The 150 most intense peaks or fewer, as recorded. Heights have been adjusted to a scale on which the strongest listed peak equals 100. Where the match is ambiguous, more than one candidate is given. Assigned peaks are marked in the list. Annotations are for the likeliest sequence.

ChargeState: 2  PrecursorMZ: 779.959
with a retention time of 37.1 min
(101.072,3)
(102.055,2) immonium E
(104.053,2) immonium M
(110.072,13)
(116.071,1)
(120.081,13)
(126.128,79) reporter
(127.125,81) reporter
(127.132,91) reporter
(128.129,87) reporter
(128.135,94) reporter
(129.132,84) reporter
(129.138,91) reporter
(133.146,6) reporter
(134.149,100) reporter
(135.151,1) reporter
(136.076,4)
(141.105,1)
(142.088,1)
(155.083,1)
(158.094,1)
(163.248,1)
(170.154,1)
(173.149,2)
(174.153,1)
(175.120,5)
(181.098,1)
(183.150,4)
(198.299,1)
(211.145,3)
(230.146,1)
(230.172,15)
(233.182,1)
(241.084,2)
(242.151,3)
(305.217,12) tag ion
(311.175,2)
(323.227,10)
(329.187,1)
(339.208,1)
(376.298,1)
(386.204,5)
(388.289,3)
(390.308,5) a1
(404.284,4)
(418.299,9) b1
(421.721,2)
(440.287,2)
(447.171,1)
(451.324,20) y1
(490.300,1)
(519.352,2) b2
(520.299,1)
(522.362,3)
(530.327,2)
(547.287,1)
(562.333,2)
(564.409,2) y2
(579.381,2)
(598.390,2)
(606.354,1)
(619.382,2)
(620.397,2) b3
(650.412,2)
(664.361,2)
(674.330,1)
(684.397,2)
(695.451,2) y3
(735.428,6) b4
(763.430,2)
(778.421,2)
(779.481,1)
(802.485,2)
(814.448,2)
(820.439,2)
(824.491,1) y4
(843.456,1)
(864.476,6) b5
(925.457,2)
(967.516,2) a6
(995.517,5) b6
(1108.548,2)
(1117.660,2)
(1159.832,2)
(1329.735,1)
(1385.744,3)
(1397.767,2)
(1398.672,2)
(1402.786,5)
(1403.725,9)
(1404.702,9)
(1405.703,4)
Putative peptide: [+304.2071]-ITTDEMIK[+304.2071] (confidence 0.99)
Molecular formula: C56[13C]14H121N11[15N]4O21S
Intensity explained: 80%
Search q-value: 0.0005
Neutral mass: 1557.903 Da
Order not fixed by the main ion series: none

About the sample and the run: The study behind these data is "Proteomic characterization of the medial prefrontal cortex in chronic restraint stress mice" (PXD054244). organism=Mus musculus. Conditions of this sample: material: medial prefrontal cortex. Enzyme used for proteolysis: trypsin. What were the spectra measured on? Orbitrap Fusion Lumos.